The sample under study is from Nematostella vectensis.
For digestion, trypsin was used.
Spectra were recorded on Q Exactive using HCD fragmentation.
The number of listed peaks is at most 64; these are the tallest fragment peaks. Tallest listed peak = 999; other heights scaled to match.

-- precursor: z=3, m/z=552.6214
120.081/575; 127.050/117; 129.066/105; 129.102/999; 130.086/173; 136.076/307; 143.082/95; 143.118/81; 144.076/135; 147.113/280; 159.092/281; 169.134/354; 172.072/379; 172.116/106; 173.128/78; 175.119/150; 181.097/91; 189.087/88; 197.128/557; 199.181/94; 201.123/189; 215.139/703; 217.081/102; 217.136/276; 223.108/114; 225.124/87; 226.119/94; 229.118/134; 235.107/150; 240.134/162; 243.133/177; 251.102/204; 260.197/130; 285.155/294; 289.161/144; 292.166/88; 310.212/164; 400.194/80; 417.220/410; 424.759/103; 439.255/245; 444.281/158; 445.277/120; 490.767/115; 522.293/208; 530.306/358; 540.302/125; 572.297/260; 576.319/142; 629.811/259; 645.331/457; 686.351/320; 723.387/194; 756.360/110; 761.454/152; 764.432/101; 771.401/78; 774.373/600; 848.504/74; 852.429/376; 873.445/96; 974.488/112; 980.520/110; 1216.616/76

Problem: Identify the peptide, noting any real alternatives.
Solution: NGLIDYKEFMNALK
Est. probability: 99%
Alternative assignments: none in contention

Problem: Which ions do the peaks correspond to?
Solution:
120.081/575 imm(F); 127.050/117 n/a; 129.066/105 n/a; 129.102/999 y1-H2O; 130.086/173 y1-NH3; 136.076/307 imm(Y); 143.082/95 n/a; 143.118/81 n/a; 144.076/135 a2; 147.113/280 y1; 159.092/281 n/a; 169.134/354 n/a; 172.072/379 b2; 172.116/106 n/a; 173.128/78 n/a; 175.119/150 n/a; 181.097/91 n/a; 189.087/88 n/a; 197.128/557 n/a; 199.181/94 n/a; 201.123/189 n/a; 215.139/703 n/a; 217.081/102 n/a; 217.136/276 n/a; 223.108/114 n/a; 225.124/87 n/a; 226.119/94 n/a; 229.118/134 n/a; 235.107/150 n/a; 240.134/162 n/a; 243.133/177 n/a; 251.102/204 n/a; 260.197/130 y2; 285.155/294 b3; 289.161/144 n/a; 292.166/88 n/a; 310.212/164 n/a; 400.194/80 n/a; 417.220/410 n/a; 424.759/103 n/a; 439.255/245 n/a; 444.281/158 n/a; 445.277/120 y4; 490.767/115 y8++; 522.293/208 n/a; 530.306/358 n/a; 540.302/125 n/a; 572.297/260 y9++; 576.319/142 y5; 629.811/259 y10++; 645.331/457 n/a; 686.351/320 y11++; 723.387/194 y6; 756.360/110 n/a; 761.454/152 n/a; 764.432/101 n/a; 771.401/78 y13++; 774.373/600 n/a; 848.504/74 n/a; 852.429/376 y7; 873.445/96 n/a; 974.488/112 n/a; 980.520/110 y8; 1216.616/76 n/a

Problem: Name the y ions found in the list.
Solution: y1, y2, y4, y5, y6, y7, y8, y9, y10, y11 and y13.

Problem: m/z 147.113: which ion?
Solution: That's y1 at m/z 147.113, in other words the last residue (K), charge 1+.

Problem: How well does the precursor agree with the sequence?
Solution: From the calculated m/z, 552.6202, an error of +2.1 ppm follows.

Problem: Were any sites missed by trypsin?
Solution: Cleavage did not occur after K7; the total is 1.